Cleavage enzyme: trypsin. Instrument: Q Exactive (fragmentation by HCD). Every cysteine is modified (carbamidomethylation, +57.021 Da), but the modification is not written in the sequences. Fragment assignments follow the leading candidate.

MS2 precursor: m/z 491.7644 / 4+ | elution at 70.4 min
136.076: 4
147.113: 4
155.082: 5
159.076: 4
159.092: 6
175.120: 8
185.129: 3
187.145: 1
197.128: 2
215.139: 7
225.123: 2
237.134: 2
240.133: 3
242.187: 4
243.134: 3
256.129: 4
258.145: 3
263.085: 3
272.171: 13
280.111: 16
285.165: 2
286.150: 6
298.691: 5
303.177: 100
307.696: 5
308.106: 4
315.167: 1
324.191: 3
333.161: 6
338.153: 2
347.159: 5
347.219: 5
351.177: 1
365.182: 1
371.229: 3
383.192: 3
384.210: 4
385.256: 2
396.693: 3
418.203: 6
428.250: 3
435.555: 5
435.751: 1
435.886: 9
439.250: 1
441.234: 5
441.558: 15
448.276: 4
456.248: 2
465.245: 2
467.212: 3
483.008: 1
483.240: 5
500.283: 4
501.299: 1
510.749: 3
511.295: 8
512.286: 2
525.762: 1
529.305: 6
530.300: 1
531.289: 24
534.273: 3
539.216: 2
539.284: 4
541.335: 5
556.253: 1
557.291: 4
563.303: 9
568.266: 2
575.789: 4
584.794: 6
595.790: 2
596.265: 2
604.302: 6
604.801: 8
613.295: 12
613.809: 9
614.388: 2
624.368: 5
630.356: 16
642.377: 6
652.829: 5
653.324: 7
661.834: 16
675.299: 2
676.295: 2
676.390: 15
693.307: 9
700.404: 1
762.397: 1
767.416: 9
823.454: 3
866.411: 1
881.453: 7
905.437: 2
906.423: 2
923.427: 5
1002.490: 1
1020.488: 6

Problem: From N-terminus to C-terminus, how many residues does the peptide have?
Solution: Length: 17 residues.

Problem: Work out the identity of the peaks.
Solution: internal-PG at 155.082; internal-GT at 159.076; W immonium at 159.092; y1 at 175.120; internal-EL-CO at 215.139; internal-EL-H2O at 225.123; internal-HV at 237.134; internal-KE-H2O at 240.133; b2 at 242.187; internal-EL at 243.134; internal-GTP at 256.129; internal-KE at 258.145; y2-H2O at 285.165; y2-NH3 at 286.150; y2 at 303.177; internal-NHV at 351.177; b3 at 371.229; y6++ at 384.210; y3 at 418.203; internal-KELG at 428.250; y7++ at 441.234; y11+++ at 441.558; internal-VIDQ at 456.248; internal-HVID at 465.245; y8-NH3++ at 525.762; y4 at 531.289; y8++ at 534.273; b5 at 541.335; internal-PGTWN at 556.253; y9-H2O++ at 575.789; y9++ at 584.794; y10-H2O++ at 604.302; y10-NH3++ at 604.801; a6 at 614.388; b6-H2O at 624.368; y5 at 630.356; b6 at 642.377; y11-H2O++ at 652.829; y11-NH3++ at 653.324; y11++ at 661.834; internal-PGTWNH at 693.307; y6 at 767.416; y7 at 881.453

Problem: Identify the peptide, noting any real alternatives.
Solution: LKELGTPGTWNHVIDQR - confident, 99%

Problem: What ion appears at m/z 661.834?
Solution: At m/z 661.834 the ion is y11++, which denotes the last 11 residues (PGTWNHVIDQR), charge 2+.